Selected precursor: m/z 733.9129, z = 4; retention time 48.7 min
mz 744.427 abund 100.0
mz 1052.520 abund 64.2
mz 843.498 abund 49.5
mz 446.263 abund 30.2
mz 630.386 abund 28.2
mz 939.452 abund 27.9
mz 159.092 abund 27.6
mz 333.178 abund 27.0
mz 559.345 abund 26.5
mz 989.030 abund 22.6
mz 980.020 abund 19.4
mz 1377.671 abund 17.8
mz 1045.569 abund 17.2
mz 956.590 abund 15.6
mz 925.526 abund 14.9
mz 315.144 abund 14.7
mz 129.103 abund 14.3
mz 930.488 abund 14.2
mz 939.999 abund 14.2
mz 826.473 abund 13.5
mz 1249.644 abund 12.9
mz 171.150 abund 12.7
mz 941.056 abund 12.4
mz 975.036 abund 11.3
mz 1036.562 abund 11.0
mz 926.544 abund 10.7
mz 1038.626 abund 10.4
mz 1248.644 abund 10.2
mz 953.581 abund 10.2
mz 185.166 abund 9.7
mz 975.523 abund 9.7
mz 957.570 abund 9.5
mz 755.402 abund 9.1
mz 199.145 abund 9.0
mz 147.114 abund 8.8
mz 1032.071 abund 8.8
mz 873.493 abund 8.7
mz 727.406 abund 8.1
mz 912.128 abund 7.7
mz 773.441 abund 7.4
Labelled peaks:
y1 +K 147.114
y3 +GE 333.178
y4 +I 446.263
y5 +I 559.345
y6 +A 630.386
y7 +N 744.427
y8 +V 843.498
y9 +L 956.590
y18^2 941.056
y25^3 873.493
b3 +GAW 315.144
b10 1052.520
b12 +PV 1248.644
b13 +E 1377.671
b19^2 989.030
b20^2 +L 1045.569
y1-H2O 129.103
y7-NH3 727.406
y8-NH3 826.473
y10-NH3 1038.626
b18-H2O^2 930.488
b19-H2O^2 980.020
b20-H2O^2 1036.562
imm W 159.092
b12 isotope 1249.644
Best candidate: GAWLSTHGELPVEKTLTGVLVNAIIGEK
Probability: 90%
PTMs: none
Formula: C133H218N34O40
Precursor error: +5.3 ppm
Matched intensity: 77%
Cleavages seen: 12 of 27
Protein: sulfate adenylyltransferase (SAMN02745219_03055, A0A1M6L4S9)
Protein positions: 208-235
Residues whose order the peaks leave open: G1-W3, L4-L10, P11-V12, K14-V19, G26-E27

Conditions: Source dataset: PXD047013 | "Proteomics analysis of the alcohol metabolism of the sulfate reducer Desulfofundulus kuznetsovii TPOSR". The origin of the sample is Desulfofundulus sp. TPOSR. Conditions of this sample: strain: TPOSR (DSM 110707); genome: GCF_011393055.1; material: cells; treatment: lactate (20 mM) as electron donor; time: mid-exponential phase. The digesting enzyme was trypsin. The fragmentation method was HCD, and the measurements were made on Orbitrap Exploris 480.